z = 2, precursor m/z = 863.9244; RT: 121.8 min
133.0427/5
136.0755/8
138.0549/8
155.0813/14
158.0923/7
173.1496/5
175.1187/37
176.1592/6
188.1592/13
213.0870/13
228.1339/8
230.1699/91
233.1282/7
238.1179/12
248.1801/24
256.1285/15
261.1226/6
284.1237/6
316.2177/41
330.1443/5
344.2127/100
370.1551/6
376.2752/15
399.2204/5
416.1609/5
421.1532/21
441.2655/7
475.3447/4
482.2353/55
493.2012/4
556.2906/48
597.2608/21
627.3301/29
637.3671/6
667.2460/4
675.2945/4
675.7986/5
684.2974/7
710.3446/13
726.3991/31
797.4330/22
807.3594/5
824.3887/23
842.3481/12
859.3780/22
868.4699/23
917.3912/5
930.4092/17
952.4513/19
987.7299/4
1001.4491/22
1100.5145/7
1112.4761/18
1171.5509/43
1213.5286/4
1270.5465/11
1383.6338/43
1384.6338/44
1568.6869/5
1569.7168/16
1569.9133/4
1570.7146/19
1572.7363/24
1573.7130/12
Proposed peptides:
1. [TMT6plex]-NPDAVAAPYC[Carbamidomethyl]YTR	99%
PTMs: a TMT 6/10/11-plex tag on the N-terminus and carbamidomethylation on C10; Formula: C73[13C]4H116N19[15N]O23S; Calculated monoisotopic mass: 1725.8347 Da; Backbone bonds with an ion: 8 of 12; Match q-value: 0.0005; Protein match: Apolipoprotein(a) (LPA, P08519); Measured neutral mass: 1725.834 Da
Peak identities:
- 344.2127: b(1)
- 230.1699: cleaved tag
- 556.2906: b(3)
- 1384.6338: y(12) 13C
- 1383.6338: y(12)
- 1171.5509: y(10)
- 316.2177: a(1)
- 175.1187: y(1)
- 726.3991: b(5)
- 627.3301: b(4)
- 868.4699: b(7)
- 859.3780: y(6)
- 797.4330: b(6)
- 1001.4491: y(8)
- 421.1532: internal PYC[Carbamidomethyl]
- 930.4092: y(7)
- 213.0870: internal PD
- 842.3481: y(6)-NH3
- 136.0755: imm. Y
- 441.2655: b(2)
- 233.1282: internal PY-CO
- 158.0923: y(1)-NH3
- 1100.5145: y(9)
- 284.1237: internal PDA
- 261.1226: internal PY
- 133.0427: imm. C(cam)

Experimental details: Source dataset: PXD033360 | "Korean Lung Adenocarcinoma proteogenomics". Sampled organism(s): Homo sapiens. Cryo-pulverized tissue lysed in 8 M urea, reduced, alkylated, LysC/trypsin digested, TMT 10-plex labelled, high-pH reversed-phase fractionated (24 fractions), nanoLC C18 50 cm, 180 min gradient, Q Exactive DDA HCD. Experimental condition: material: lung tissue; clinical group: never-smoker lung adenocarcinoma without EGFR or ALK alteration; extract: tryptic peptides, high-pH reversed-phase fraction, global proteome; fraction: 7. The peptides result from digestion with trypsin. MS/MS on Q Exactive, fragmentation by HCD.